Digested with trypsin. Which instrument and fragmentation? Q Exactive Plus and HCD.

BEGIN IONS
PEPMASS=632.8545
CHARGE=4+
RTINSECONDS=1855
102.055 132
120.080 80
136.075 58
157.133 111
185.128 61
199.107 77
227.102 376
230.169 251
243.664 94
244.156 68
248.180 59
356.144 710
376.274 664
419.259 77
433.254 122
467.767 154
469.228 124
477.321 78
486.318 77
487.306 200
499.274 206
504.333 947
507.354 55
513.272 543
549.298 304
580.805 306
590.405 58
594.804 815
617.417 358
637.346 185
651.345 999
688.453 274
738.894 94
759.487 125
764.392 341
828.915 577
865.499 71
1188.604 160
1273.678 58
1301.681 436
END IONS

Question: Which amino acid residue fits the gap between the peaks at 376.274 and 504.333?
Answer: Between the peaks lies a gap of 128.059, matching glutamine (Q), for which the residue mass is 128.059.

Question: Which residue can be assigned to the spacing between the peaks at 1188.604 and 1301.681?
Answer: Gap: 113.077 | Match: leucine or isoleucine (L/I) | Residue mass: 113.084

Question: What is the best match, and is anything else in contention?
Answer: [TMT6plex]-LNHTGLC[Carbamidomethyl]YLPEELAALQK[TMT6plex]
Estimated probability: 99%

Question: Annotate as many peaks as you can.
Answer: 102.055 = immonium E, 136.075 = immonium Y, 157.133 = int(LA-CO), 185.128 = int(LA), 199.107 = int(PE-CO), 227.102 = int(PE), 230.169 = tag ion, 244.156 = y2-NH3²⁺, 356.144 = int(PEE), 376.274 = y1, 433.254 = b6²⁺, 469.228 = int(LPEE), 486.318 = y2-H2O, 487.306 = y2-NH3, 504.333 = y2, 513.272 = b7²⁺, 594.804 = b8²⁺, 617.417 = y3, 651.345 = b9²⁺, 688.453 = y4, 759.487 = y5, 764.392 = b11²⁺, 828.915 = b12²⁺, 865.499 = b6, 1188.604 = b8, 1301.681 = b9

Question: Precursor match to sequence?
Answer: Theoretical m/z 632.8541; mass error +0.6 ppm.

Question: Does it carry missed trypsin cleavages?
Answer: Zero.

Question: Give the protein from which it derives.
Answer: Protein flightless-1 homolog (RCJMB04_5c11, Q5ZLR0), residues 40 to 57 (other genes whose proteins hold it: 1).